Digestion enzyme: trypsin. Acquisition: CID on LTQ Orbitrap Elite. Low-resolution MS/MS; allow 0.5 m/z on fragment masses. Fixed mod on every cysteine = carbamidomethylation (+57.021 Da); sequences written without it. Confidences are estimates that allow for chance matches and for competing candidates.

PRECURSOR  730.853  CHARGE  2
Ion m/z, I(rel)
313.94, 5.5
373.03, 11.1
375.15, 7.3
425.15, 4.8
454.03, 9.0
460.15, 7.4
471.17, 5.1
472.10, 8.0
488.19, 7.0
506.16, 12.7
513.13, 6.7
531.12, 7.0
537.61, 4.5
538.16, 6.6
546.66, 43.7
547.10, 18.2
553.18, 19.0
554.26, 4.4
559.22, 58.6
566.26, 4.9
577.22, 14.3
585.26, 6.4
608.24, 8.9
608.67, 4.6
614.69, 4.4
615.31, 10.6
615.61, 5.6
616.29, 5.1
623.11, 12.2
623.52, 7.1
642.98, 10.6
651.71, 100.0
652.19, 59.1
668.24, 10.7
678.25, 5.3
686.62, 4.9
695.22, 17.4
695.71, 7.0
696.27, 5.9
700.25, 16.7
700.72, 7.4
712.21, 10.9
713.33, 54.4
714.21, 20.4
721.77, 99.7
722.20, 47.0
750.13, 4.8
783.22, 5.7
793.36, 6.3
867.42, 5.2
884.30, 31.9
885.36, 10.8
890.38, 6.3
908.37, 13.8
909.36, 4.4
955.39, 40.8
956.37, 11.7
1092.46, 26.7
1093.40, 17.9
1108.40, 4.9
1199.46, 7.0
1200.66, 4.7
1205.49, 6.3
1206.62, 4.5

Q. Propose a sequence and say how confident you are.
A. ASPIHATDDSATFK [99%]

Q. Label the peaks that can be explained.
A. {"488.19": "b5-H2O", "506.16": "b5", "546.66": "y10++", "553.18": "y5", "554.26": "y5 iso1", "559.22": "b6-H2O", "577.22": "b6", "642.98": "y12-H2O++", "651.71": "y12++", "668.24": "y6", "678.25": "b7", "695.22": "y13++", "721.77": "parent-H2O++", "783.22": "y7", "793.36": "b8", "884.30": "y8", "885.36": "y8 iso1", "890.38": "b9-H2O", "908.37": "b9", "909.36": "b9 iso1", "955.39": "y9", "956.37": "y9 iso1", "1092.46": "y10", "1093.40": "y10 iso1", "1205.49": "y11", "1206.62": "y11 iso1"}

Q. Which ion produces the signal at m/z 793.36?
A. m/z 793.36 is due to b8, that is, the first 8 residues (ASPIHATD), charge 1+.

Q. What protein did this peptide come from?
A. Autoaggregation protein (A4A59_09965, A0A154IPJ2, Rhizobium leguminosarum), residues 2 to 15; number of other genes with the same peptide: 8.

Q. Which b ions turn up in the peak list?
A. b5, b6, b7, b8 and b9.